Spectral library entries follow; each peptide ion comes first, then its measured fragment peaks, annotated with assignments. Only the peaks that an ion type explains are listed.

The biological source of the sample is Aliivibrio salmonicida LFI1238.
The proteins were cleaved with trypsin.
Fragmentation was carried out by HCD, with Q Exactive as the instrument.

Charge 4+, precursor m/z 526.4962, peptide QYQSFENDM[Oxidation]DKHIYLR
[175.119,586] (y1);
[207.113,918] (int SF-CO);
[235.107,182] (int SF);
[249.123,184] (int FE-CO);
[264.134,261] (a2);
[274.118,393] (b2-H2O);
[275.102,336] (b2-NH3);
[277.118,178] (int FE);
[288.203,308] (y2);
[292.129,222] (b2);
[351.208,294] (y5++);
[402.177,348] (b3-H2O);
[403.160,243] (b3-NH3);
[415.255,205] (y6++);
[451.266,999] (y3);
[489.209,503] (b4-H2O);
[514.288,196] (y8-CH4SO++);
[546.286,205] (y8++);
[564.350,765] (y4);
[571.800,187] (y9-CH4SO++);
[603.800,293] (y9++);
[628.822,415] (y10-CH4SO++);
[652.310,191] (y10-NH3++);
[660.821,399] (y10++);
[693.343,204] (y11-CH4SO++);
[701.409,880] (y5);
[716.336,200] (y11-H2O++);
[716.836,229] (y11-NH3++);
[725.343,330] (y11++);
[829.504,144] (y6)
Reliability: high

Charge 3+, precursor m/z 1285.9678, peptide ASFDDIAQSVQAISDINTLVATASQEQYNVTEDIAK
[329.182,181] (int INT);
[331.234,230] (y3);
[346.125,182] (int TED);
[378.129,229] (int FDD);
[386.203,199] (int AQSV);
[446.261,414] (y4);
[465.161,259] (int SFDD);
[518.189,235] (b5-H2O);
[536.198,345] (b5);
[575.305,348] (y5);
[621.289,209] (a6);
[631.273,387] (b6-H2O);
[649.283,469] (b6);
[676.351,999] (y6);
[702.307,157] (b7-H2O);
[720.321,290] (b7);
[775.422,285] (y7);
[848.379,291] (b8);
[889.464,617] (y8);
[935.412,154] (b9);
[1016.468,255] (b10-H2O);
[1034.480,146] (b10);
[1052.525,517] (y9);
[1163.555,235] (y10-NH3);
[1180.585,306] (y10);
[1233.577,259] (b12);
[1309.628,472] (y11);
[1346.658,193] (b13);
[1437.682,194] (y12);
[1524.720,737] (y13);
[1595.757,300] (y14);
[1696.802,398] (y15);
[1750.826,195] (y16-NH3);
[1767.841,487] (y16);
[1866.904,233] (y17)
Reliability: high

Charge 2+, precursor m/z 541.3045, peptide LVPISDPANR
[86.097,657] (imm(L/I));
[87.056,22] (imm(N));
[173.129,105] (int IS-CO);
[175.119,70] (y1);
[183.149,999] (int PI-CO);
[185.165,353] (a2);
[201.123,37] (int IS);
[211.144,335] (int PI);
[213.160,90] (b2);
[298.176,48] (int PIS);
[413.203,102] (int PISD);
[426.222,34] (y8-H2O++);
[435.227,322] (y8++);
[440.224,34] (y4-NH3);
[457.252,700] (y4);
[572.279,45] (y5);
[659.310,410] (y6);
[772.395,91] (y7);
[869.446,80] (y8)
Reliability: high

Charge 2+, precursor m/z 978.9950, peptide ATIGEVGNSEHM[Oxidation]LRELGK
[171.113,80] (int IG);
[173.092,133] (b2);
[187.071,77] (int GE);
[204.134,116] (y2);
[268.165,211] (b3-H2O);
[286.139,96] (int GEV);
[300.155,184] (int IGE);
[317.218,105] (y3);
[343.197,142] (b4);
[446.260,73] (y4);
[454.230,205] (b5-H2O);
[472.241,173] (b5);
[553.299,110] (b6-H2O);
[602.362,150] (y5);
[711.379,128] (y13-CH4SO++);
[715.445,135] (y6);
[743.378,140] (y13++);
[798.482,136] (y7-CH4SO);
[804.410,187] (y15-CH4SO++);
[836.408,108] (y15++);
[836.910,131] (y15++ 13C);
[862.477,81] (y7);
[935.542,188] (y8-CH4SO);
[946.994,999] (precursor-CH4SO++);
[969.986,105] (precursor-H2O++);
[970.487,183] (precursor-NH3++);
[999.540,126] (y8);
[1151.620,130] (y10-CH4SO);
[1215.614,88] (y10);
[1322.682,488] (y12-CH4SO);
[1386.679,296] (y12);
[1421.751,169] (y13-CH4SO);
[1607.812,118] (y15-CH4SO);
[1671.815,72] (y15)
Reliability: high

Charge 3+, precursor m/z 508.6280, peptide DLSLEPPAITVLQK
[129.102,151] (y1-H2O);
[130.086,79] (y1-NH3);
[141.102,79] (int PA-CO);
[147.113,138] (y1);
[169.097,60] (int PA);
[201.123,999] (a2);
[215.139,48] (int IT);
[229.118,161] (b2);
[242.150,65] (int LQ);
[258.145,91] (y2-NH3);
[266.150,118] (int PPA);
[275.171,61] (y2);
[298.140,69] (b3-H2O);
[379.234,51] (int PPAI);
[388.255,93] (y3);
[435.277,80] (y8++);
[483.803,227] (y9++);
[487.324,49] (y4);
[588.372,140] (y5);
[648.382,119] (y12++);
[701.458,78] (y6);
[869.546,84] (y8);
[966.599,63] (y9)
Reliability: high

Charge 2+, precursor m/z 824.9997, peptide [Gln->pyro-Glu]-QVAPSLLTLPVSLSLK
[129.102,158] (y1-H2O);
[147.113,186] (y1);
[157.097,296] (int PS-CO);
[167.082,658] (int PS-H2O);
[169.134,125] (int PV-CO);
[185.092,376] (int PS);
[197.128,137] (int PV);
[201.124,100] (int SL);
[215.139,148] (int LT);
[238.118,158] (int APS-H2O);
[256.129,107] (int APS);
[268.166,107] (int VAP);
[280.166,428] (int PSL-H2O);
[284.161,150] (int PVS);
[298.176,257] (int PSL);
[310.212,95] (int LPV);
[347.229,245] (y3);
[379.197,118] (b4);
[397.244,90] (int LPVS);
[411.259,148] (int PSLL);
[448.219,690] (b5-H2O);
[460.313,97] (y4);
[466.230,330] (b5);
[512.308,89] (int PSLLT);
[547.346,237] (y5);
[561.304,350] (b6-H2O);
[743.465,999] (y7);
[856.551,287] (y8);
[957.598,637] (y9);
[1070.683,500] (y10)
Reliability: high